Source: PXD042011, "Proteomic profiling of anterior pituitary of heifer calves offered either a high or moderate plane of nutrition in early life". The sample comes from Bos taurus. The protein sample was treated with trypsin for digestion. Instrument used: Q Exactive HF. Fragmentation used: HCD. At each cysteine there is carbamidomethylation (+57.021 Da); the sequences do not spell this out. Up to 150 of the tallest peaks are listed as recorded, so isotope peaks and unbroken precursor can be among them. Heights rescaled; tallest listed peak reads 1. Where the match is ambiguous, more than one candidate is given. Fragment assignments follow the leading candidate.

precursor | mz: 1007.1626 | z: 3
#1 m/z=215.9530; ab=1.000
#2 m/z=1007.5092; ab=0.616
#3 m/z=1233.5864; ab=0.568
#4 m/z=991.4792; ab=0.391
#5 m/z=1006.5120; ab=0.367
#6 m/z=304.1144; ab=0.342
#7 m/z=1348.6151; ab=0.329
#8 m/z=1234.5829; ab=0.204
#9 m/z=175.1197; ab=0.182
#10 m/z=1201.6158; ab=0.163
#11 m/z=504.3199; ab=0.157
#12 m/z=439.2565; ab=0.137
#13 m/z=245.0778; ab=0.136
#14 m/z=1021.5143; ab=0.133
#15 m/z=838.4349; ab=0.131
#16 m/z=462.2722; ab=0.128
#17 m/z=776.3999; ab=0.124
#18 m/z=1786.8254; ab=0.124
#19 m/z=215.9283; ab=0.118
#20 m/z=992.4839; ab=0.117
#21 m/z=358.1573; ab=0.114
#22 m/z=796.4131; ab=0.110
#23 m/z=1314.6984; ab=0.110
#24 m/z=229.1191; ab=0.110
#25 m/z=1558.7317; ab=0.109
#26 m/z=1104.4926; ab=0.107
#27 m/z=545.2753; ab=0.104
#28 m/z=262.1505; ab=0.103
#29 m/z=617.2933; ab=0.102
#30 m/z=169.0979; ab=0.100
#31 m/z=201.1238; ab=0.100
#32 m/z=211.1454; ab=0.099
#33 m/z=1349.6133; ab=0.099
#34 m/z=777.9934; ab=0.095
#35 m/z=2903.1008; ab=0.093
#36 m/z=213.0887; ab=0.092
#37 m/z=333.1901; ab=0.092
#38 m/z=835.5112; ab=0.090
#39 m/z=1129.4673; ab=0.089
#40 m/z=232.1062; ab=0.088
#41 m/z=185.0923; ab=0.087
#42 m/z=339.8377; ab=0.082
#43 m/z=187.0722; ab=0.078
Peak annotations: 175.1197 y1; 262.1505 y2; 304.1144 DST internal; 358.1573 LDE internal; 439.2565 PLLD internal; 462.2722 y4; 617.2933 y11^2; 776.3999 b6; 991.4792 b8; 992.4839 b8+i; 1021.5143 y9; 1201.6158 b10; 1233.5864 y11; 1234.5829 y11+i; 1314.6984 b11; 1348.6151 y12; 1349.6133 y12+i
Ranking:
  RLDDYLNTPLLDEIDPDSTEELTVSR | 90%
Elemental formula: C129H207N33O50
Monoisotopic mass: 3018.4670 Da
Share of listed intensity explained: 43%
Bonds covered: 10 of 25
From protein: Chloride intracellular channel protein 2 (CLIC2, A2VE46)
Location: 145-170
Protein's organism: Bos taurus
Measured neutral mass: 3018.466 Da
Order taken from the database: R1-L6, N7-T8, P9-L10, D12-I14, P16-D17, S18-L22, T23-V24